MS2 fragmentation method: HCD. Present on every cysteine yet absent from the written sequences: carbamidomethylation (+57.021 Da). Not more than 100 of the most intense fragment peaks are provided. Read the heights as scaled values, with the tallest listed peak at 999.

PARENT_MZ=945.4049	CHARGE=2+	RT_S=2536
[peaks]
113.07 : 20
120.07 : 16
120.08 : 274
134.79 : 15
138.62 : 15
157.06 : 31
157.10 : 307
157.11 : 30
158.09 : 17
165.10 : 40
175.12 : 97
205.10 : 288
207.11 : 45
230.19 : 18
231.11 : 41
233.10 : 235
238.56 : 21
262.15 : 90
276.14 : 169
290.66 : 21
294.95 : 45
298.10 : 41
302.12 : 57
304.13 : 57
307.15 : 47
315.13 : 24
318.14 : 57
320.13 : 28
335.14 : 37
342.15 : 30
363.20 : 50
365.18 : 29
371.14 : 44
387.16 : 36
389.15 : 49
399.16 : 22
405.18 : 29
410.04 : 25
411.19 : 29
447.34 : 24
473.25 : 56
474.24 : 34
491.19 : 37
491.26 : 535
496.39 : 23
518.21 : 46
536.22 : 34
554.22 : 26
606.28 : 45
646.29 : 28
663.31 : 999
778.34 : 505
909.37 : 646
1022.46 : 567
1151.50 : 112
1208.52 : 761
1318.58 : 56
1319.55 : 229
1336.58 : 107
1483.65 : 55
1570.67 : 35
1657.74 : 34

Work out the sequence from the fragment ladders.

The precursor sits at m/z 945.4049 with charge 2+, so the neutral mass is 1888.795 Da.

The y-ion series, read from the C-terminus, with a start of 19.018 (water plus a proton):
y1 175.12: +156.10 = R
y2 262.15: +87.03 = S
y3 363.20: +101.05 = T
y4 491.26: +128.06 = Q
y5 606.28: +115.02 = D
y6 663.31: +57.03 = G
y7 778.34: +115.03 = D
y8 909.37: +131.03 = M
y9 1022.46: +113.09 = L/I
y10 1151.50: +129.04 = E
y11 1208.52: +57.02 = G
y12 1336.58: +128.06 = Q
y13 1483.65: +147.07 = F
y14 1570.67: +87.02 = S
Difference between MH+ and the last y ion: 319.13 = a gap, left open

b series (read from the N-terminus; start 1.007, a proton):
b2 233.10: +232.09 = a gap, perhaps M + T
b3 320.13: +87.03 = S
b5 554.22: +234.09 = a gap, perhaps A + Y, or F + S

These steps get as far as {232.09}SSFQGELMDGDQTSR, leaving the gaps open. I and L are not distinguished.

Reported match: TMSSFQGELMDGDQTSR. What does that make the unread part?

232.09 Da is TM, whose residues add up to 232.088.
Whole peptide: calculated 1888.793 Da, measured 1888.795.

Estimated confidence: almost certain
Peak identities:
| m/z | ion |
|---|---|
| 663.31 | y6 |
| 1208.52 | y11 |
| 909.37 | y8 |
| 1022.46 | y9 |
| 491.26 | y4 |
| 778.34 | y7 |
| 205.10 | a2 |
| 120.08 | imm(F) |
| 233.10 | b2 |
| 1319.55 | y12-NH3 |
| 276.14 | FQ internal |
| 1151.50 | y10 |
| 1336.58 | y12 |
| 175.12 | y1 |
| 262.15 | y2 |
| 302.12 | b3-H2O |
| 1318.58 | y12-H2O |
| 473.25 | y4-H2O |
| 1483.65 | y13 |
| 363.20 | y3 |
| 389.15 | b4-H2O |
| 606.28 | y5 |
| 1570.67 | y14 |
| 536.22 | b5-H2O |
| 474.24 | y4-NH3 |
| 157.11 | y1-H2O |
| 320.13 | b3 |
| 646.29 | y6-NH3 |
| 554.22 | b5 |
| 315.13 | QGE internal |
| 158.09 | y1-NH3 |